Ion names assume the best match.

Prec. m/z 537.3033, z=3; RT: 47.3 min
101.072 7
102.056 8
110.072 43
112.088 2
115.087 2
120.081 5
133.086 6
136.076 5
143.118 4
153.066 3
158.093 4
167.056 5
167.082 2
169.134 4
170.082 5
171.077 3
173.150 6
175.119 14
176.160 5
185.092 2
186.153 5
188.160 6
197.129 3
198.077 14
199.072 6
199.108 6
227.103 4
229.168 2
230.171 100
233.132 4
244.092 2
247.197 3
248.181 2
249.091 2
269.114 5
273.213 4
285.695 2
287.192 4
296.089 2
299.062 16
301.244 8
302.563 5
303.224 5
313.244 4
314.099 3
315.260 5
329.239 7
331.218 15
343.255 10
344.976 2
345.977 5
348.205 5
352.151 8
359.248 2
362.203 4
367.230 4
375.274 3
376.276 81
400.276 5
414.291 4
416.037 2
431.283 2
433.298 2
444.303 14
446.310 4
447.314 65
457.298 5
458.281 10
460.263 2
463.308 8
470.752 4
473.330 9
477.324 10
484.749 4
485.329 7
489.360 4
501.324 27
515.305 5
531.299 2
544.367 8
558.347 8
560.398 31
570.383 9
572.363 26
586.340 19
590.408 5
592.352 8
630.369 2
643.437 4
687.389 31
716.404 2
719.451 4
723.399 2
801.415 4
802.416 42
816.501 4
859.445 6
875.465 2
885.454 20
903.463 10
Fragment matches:
y_1 +K(tmt) 376.276
y_2 +A 447.314
y_3 +L 560.398
b_1 +(tmt)-T 331.218
b_2 +L 444.303
b_3 +G 501.324
b_4 +A 572.363
b_5 +D 687.389
b_6 +D 802.416
b_7 +T 903.463
y_1-17 359.248
y_4-64 643.437
b_7-18 885.454
a_1 303.224
a_3 473.330
a_4 544.367
a_7 875.465
prec-18^3 531.299
GAD internal 244.092
tag ion 230.171
Rank 1: (tmt)-TLGADDTM(ox)LAK(tmt) (very high)
PTMs: a TMT 6/10/11-plex tag on the N-terminus, oxidation on M8 and a TMT 6/10/11-plex tag on K11; Formula: C63[13C]8H122N14[15N]2O23S; Theoretical neutral mass: 1608.8799 Da; Mass error: +5.1 ppm; Source protein: Phosphorylase b kinase regulatory subunit alpha, skeletal muscle isoform (Phka1, P18826); Residues: 1186-1196; Measured neutral mass: 1608.888 Da

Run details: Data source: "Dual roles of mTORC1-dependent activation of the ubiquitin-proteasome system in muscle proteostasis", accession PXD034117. Species: Mus musculus. Conditions of this sample: material: skeletal muscle. Protein cleavage by trypsin. Measured on Q Exactive HF.